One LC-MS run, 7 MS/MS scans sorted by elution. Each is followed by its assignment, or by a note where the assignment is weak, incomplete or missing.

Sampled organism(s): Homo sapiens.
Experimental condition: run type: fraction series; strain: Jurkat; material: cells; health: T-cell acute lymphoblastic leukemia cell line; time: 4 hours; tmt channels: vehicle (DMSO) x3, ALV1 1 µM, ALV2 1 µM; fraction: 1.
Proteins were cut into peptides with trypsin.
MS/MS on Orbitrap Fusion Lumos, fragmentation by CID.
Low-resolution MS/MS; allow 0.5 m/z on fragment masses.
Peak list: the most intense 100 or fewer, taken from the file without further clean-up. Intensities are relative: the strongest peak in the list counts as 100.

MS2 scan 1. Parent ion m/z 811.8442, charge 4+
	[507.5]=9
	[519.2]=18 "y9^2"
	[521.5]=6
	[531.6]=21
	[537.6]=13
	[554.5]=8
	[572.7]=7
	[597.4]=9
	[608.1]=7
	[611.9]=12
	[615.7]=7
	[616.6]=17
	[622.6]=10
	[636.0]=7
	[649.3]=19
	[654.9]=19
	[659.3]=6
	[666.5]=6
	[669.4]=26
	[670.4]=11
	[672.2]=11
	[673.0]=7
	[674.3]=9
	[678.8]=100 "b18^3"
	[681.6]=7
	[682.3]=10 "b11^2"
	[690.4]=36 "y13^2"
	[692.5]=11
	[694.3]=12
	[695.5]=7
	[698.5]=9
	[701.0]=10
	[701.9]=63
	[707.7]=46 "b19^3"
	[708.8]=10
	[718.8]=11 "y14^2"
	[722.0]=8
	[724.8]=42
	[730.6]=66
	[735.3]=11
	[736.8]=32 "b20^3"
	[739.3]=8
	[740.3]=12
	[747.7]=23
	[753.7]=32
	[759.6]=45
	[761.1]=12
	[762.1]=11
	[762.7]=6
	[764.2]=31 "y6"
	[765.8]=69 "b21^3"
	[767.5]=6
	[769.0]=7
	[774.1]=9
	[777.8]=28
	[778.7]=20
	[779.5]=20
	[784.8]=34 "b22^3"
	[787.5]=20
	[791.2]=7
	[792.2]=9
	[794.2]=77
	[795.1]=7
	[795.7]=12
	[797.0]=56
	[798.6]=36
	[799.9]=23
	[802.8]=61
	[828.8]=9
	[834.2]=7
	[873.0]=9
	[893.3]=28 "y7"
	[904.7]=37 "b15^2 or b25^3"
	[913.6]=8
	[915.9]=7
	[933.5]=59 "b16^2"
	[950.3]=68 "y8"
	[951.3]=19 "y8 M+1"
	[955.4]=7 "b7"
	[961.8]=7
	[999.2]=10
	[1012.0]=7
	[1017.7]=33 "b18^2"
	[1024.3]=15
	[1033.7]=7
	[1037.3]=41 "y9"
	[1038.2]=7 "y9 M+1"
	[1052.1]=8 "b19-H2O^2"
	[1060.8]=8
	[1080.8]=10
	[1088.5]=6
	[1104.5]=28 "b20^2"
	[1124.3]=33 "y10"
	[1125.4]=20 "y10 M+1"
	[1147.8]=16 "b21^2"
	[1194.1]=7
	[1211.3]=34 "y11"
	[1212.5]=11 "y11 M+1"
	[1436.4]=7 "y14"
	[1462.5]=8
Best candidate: (tmt)-PQGGDRDGDHVC(cam)SPTGPASSSGEDDDEDR (confidence 0.99)
Formula: C123[13C]4H195N40[15N]O57S
Calculated monoisotopic mass: 3243.3446 Da
Matched intensity: 42%
From protein: Phospholipase DDHD1 (DDHD1, Q8NEL9)
Observed mass: 3243.348 Da
Order taken from the database: P1-D7, G8-V11, C12-T15, P17-A18, D24-R29

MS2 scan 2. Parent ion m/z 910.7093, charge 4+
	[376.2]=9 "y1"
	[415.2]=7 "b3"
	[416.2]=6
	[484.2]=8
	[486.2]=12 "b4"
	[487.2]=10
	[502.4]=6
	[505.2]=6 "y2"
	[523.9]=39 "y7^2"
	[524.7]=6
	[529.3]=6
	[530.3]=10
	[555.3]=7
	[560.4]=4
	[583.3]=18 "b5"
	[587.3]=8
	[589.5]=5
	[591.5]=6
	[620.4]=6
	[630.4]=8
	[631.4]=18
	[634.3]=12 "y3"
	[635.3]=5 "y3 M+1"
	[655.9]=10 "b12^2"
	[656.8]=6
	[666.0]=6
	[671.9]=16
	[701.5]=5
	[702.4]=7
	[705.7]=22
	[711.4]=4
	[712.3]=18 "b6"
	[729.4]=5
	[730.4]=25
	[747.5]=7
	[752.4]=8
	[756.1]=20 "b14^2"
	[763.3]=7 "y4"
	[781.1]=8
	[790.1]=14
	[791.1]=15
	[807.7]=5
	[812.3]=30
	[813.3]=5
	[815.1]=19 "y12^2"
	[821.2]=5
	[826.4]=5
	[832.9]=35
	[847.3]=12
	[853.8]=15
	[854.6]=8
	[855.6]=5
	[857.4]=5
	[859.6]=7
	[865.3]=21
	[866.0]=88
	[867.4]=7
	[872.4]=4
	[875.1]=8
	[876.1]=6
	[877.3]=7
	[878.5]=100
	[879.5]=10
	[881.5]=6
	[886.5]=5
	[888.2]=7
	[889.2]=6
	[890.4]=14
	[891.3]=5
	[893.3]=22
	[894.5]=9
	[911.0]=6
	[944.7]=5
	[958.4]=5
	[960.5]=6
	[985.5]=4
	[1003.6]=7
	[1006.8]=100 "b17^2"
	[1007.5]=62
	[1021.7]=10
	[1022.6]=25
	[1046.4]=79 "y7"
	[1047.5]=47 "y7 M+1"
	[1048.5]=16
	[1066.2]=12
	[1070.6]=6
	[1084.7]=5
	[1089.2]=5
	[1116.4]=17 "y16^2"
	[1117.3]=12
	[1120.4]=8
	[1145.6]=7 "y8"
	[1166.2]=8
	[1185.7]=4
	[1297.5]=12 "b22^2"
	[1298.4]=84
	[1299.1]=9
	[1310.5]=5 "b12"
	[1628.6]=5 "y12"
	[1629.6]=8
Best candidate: (tmt)-GGAAPEGPN(deam)EAEVTSGK(tmt)PEQEVPDAEEEK(tmt) (confidence 0.75)
Observed mass: 3638.808 Da

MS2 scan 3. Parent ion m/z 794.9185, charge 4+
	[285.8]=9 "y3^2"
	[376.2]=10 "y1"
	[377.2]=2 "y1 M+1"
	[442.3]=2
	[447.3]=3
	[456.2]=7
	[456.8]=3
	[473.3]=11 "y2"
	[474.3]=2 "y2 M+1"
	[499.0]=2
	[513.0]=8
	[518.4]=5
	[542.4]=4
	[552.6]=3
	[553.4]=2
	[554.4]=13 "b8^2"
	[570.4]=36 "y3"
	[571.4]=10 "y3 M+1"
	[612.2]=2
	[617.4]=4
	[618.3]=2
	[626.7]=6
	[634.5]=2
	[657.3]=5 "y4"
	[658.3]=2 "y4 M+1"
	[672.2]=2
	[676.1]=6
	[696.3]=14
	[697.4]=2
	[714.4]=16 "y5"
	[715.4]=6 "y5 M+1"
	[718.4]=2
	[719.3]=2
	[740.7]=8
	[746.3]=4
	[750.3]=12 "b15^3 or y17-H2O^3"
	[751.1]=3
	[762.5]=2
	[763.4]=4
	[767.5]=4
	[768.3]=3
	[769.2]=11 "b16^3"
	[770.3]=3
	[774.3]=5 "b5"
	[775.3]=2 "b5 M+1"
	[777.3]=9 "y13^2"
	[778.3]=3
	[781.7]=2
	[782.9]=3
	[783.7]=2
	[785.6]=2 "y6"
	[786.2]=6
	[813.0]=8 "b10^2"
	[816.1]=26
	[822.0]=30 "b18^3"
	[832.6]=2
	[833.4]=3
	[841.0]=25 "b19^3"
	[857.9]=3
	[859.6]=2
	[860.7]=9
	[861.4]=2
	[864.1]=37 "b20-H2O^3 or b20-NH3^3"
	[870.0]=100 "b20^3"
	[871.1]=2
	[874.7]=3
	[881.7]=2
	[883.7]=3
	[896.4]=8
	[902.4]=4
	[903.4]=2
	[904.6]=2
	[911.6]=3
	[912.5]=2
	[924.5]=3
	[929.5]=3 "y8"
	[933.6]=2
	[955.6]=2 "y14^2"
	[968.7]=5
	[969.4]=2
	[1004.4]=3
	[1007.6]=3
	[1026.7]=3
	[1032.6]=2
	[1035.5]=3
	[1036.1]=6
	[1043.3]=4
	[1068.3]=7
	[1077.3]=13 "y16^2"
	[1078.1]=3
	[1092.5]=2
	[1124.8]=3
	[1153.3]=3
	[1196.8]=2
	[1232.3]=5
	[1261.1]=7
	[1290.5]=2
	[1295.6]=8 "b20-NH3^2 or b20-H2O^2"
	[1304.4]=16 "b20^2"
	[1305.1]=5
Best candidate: (tmt)-VGEVC(cam)HIT(-h2o)C(cam)K(tmt)PEYAYGSAGSPPK(tmt) (confidence 0.85)
Formula: C133[13C]12H225N32[15N]3O40S2
Calculated monoisotopic mass: 3175.6403 Da
Matched intensity: 59%
From protein: Peptidyl-prolyl cis-trans isomerase FKBP4 (FKBP4, Q02790)
Observed mass: 3175.645 Da
Order taken from the database: V1-C5, H6-I7, P11-Y15

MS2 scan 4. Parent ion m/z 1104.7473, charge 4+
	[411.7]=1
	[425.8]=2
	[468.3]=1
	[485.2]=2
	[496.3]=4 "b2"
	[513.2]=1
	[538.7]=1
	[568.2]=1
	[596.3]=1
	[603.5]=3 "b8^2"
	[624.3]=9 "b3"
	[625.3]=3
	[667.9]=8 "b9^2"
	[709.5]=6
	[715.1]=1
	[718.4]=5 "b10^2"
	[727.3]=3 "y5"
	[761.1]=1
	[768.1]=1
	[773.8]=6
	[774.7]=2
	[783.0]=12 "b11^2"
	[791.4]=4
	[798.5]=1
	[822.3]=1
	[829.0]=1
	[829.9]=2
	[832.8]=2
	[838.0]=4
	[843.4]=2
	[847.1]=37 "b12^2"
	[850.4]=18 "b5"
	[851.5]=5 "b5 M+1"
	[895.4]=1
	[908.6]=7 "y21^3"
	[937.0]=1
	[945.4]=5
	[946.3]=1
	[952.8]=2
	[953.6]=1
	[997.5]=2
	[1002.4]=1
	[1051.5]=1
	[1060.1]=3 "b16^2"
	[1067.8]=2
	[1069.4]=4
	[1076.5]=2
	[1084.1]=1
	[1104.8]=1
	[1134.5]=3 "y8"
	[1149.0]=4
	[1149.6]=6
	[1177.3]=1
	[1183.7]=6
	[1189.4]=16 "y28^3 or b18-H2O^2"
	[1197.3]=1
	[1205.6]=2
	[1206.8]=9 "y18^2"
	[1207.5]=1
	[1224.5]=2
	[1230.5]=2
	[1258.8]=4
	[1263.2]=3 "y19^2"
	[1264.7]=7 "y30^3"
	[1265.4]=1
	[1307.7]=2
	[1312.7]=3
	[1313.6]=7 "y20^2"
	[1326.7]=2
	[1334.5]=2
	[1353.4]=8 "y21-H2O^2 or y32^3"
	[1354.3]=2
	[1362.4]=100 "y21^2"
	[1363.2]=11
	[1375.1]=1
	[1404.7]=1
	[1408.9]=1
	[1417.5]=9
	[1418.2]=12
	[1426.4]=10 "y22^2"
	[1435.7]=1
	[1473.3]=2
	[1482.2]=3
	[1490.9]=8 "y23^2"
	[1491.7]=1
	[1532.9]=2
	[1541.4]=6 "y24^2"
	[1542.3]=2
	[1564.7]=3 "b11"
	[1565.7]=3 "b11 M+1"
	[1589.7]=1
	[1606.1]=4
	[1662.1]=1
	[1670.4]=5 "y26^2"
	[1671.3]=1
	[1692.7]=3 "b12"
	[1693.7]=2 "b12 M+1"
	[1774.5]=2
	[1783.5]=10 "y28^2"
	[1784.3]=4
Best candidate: (tmt)-EHQPEPEEETEQPTLDYNDQIEREDYEDFEYIR as its M+1 isotope (confidence 0.98)
Formula: C188[13C]4H277N46[15N]O73
Calculated monoisotopic mass: 4413.9512 Da
Matched intensity: 64%
From protein: Adipocyte enhancer-binding protein 1 (AEBP1, Q8IUX7)
Observed mass: 4414.960 Da (M+1 peak)
Order taken from the database: E1-H2, P4-E5, P6-E7, Y17-D25, Y26-D28, F29-R33

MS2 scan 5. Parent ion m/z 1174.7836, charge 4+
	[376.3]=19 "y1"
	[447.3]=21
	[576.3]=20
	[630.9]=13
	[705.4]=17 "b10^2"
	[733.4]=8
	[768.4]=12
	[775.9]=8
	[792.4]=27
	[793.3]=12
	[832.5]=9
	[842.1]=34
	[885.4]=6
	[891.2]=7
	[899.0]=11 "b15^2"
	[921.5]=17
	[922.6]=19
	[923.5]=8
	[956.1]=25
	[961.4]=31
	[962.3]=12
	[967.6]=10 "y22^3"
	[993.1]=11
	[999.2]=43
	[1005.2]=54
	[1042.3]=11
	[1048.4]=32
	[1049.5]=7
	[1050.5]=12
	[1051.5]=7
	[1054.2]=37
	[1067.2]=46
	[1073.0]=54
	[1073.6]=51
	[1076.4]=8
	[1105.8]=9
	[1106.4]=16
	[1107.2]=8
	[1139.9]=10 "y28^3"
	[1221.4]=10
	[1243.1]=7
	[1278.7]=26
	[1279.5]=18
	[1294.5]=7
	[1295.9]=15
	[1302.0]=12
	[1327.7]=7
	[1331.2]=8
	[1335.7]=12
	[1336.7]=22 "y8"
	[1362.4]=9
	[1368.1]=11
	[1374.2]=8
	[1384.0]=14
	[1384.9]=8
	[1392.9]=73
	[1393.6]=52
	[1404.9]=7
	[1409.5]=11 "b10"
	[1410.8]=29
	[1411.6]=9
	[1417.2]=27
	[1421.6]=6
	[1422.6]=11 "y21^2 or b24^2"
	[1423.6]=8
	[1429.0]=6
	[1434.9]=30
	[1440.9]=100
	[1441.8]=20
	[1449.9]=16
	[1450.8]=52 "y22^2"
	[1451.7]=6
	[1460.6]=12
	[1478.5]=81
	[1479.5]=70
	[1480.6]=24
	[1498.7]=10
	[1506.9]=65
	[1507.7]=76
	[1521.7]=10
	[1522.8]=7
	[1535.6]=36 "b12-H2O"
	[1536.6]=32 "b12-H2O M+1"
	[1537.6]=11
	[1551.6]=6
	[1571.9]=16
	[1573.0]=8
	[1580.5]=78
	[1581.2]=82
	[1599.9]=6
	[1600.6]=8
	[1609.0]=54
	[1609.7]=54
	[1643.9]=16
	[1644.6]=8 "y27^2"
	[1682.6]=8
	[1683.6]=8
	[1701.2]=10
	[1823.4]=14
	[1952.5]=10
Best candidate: (tmt)-ETENNQM(ox)TSESGATAGRQEVDNTFWNGCGDYYQLYDK(tmt) (confidence 0.50)
Observed mass: 4695.105 Da

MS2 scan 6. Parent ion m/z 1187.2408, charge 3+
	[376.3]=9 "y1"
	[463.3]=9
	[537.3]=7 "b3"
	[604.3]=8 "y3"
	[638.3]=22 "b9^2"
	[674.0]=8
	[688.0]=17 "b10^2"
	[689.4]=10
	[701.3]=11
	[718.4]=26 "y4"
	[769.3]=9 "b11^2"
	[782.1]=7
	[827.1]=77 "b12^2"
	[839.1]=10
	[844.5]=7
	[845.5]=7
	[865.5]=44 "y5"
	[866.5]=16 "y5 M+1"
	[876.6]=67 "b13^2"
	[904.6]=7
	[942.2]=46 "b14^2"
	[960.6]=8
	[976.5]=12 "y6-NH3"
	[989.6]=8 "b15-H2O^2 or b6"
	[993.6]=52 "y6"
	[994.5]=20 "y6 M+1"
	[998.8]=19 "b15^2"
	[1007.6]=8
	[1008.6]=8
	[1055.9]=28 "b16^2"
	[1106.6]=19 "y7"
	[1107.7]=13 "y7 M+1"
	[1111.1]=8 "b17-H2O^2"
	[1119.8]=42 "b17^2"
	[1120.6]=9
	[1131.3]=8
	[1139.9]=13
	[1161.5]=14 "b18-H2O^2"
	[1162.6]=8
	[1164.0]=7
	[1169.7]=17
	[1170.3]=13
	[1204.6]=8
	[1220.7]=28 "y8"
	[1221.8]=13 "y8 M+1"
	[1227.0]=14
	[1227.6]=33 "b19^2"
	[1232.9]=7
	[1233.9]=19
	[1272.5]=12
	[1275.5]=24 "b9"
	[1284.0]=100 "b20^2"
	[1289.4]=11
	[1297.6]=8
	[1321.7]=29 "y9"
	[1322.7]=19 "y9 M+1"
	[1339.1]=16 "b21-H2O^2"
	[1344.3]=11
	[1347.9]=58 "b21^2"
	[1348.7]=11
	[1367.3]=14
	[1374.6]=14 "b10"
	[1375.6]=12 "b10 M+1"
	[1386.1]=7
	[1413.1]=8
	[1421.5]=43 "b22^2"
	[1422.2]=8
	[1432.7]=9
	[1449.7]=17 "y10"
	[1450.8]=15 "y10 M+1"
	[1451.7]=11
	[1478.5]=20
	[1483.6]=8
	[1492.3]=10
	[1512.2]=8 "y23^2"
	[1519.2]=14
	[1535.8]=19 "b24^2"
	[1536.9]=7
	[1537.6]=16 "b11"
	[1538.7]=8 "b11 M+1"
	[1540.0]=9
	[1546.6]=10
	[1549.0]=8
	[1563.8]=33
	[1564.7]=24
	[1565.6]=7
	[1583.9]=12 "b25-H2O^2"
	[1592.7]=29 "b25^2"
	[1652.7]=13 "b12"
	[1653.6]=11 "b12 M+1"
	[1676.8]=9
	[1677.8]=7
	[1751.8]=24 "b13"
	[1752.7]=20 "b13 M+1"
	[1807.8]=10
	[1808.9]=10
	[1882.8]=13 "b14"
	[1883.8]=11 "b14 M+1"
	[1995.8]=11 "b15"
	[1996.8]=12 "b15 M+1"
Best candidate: (tmt)-AHVYC(cam)EGNDVYDVMLN(deam)QTNLQFNNNK(tmt) (confidence 0.50); else (tmt)-AHVYC(cam)EGNDVYDVMLNQTN(deam)LQFNNNK(tmt) (confidence 0.15); else (tmt)-AHVYC(cam)EGN(deam)DVYDVMLNQTNLQFNNNK(tmt) (confidence 0.10); else (tmt)-AHVYC(cam)EGNDVYDVMLNQ(deam)TNLQFNNNK(tmt) (confidence 0.05)
The doubt is over which residue is modified.
Observed mass: 3558.701 Da

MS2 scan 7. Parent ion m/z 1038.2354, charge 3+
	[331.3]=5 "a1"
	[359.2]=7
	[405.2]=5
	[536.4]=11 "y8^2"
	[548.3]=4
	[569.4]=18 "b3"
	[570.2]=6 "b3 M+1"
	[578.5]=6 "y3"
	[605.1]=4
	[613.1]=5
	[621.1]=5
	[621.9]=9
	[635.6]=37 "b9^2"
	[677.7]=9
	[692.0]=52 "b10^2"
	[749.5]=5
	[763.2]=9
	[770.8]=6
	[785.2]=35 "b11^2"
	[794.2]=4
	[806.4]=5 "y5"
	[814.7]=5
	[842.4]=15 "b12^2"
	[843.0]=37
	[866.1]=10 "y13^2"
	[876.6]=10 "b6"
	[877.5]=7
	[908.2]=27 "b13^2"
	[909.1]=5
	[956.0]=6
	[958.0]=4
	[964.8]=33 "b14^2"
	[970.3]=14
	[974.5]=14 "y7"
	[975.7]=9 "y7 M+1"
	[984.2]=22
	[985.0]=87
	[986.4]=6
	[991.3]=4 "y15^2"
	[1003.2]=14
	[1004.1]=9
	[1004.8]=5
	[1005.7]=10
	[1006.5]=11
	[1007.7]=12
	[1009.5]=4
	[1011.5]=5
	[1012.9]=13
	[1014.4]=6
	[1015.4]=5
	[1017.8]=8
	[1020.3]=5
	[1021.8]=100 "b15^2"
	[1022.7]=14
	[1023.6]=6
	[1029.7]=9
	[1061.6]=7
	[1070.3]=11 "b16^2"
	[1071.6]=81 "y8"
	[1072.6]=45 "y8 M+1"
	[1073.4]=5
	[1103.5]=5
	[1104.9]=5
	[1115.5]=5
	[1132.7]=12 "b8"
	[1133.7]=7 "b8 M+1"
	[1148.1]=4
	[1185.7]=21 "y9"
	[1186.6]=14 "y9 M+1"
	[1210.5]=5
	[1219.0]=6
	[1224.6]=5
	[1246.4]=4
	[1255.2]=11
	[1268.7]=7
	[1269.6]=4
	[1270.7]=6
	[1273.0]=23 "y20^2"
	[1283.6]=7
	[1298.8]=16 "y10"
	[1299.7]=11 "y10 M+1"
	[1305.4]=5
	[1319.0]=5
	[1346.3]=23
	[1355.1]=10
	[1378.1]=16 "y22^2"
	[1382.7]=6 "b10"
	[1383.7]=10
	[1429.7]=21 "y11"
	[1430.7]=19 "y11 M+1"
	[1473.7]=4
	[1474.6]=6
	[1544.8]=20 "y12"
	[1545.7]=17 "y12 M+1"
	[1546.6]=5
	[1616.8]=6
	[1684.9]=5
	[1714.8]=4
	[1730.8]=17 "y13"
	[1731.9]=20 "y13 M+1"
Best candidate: (tmt)-EPLPPIQQHIWN(deam)MLNPPAEVTTK(tmt) (confidence 0.95)
Formula: C137[13C]8H228N32[15N]2O39S
Calculated monoisotopic mass: 3111.6833 Da
Matched intensity: 58%
From protein: X-ray repair cross-complementing protein 5 (XRCC5, P13010)
Observed mass: 3111.684 Da
Order taken from the database: P2-L3, P4-I6, P17-A18, E19-V20, T21-K23